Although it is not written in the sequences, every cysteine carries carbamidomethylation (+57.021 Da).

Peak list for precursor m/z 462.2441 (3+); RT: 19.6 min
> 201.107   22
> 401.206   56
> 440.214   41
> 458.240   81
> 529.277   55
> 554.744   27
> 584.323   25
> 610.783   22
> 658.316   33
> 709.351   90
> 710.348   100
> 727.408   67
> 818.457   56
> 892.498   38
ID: VRTLQEEAGPER
Match confidence: good
Also possible: none
Modifications: none
Calculated monoisotopic mass: 1383.7106 Da
Share of listed intensity explained: 36%
Backbone bonds with an ion: 4 of 11
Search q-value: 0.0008
Protein: von Willebrand factor A domain-containing protein 1 (Vwa1, Q8R2Z5)
Protein positions: 299-310
Species: Mus musculus
Order not shown by the fragments: V1-E6, P10-R12
Interpreted peaks:
458.24 → y4
727.41 → b6
529.28 → y5
658.32 → y6
201.11 → y3^2

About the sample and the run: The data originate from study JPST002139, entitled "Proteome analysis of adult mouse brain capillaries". Sample source (organism): Mus musculus. Recorded for this sample: time: adult. Proteins were proteolysed with trypsin. Measurements were performed with TripleTOF 5600 as the instrument.